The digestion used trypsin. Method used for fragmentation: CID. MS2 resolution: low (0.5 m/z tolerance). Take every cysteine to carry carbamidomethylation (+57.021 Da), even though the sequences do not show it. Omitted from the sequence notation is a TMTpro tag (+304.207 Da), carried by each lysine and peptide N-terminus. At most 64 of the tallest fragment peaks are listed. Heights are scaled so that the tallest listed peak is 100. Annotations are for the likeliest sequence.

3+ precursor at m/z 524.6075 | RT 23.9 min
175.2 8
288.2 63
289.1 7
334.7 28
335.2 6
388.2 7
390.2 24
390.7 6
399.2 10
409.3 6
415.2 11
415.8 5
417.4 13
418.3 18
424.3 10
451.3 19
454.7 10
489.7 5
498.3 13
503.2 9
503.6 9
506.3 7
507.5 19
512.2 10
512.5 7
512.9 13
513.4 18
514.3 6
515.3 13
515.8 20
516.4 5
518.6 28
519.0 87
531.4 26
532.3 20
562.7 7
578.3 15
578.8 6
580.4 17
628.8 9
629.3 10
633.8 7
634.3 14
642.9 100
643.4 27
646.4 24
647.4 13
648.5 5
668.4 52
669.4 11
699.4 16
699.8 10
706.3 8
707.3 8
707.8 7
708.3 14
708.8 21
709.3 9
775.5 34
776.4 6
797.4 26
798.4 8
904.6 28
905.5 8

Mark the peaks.
b8^2: 642.9
precursor-H2O^3: 519.0
y2: 288.2
y5: 668.4
b4: 775.5
y5^2: 334.7
b5: 904.6
y6: 797.4
y4: 531.4
b3: 646.4
y4-H2O: 513.4
b1: 418.3
b9^2: 699.4
y3: 417.4
b3 13C: 647.4
y5 13C: 669.4
y6^2 or y3-H2O: 399.2
y1: 175.2
y6 13C: 798.4
b5 13C: 905.5
b8-H2O^2: 633.8
b4 13C: 776.4

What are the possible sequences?
* LNNEEHNELR | 99%

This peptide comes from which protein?
Receptor-interacting serine/threonine-protein kinase 1 (RIPK1, Q13546), residues 168 to 177.

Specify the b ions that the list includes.
b1, b3, b4, b5, b8 and b9.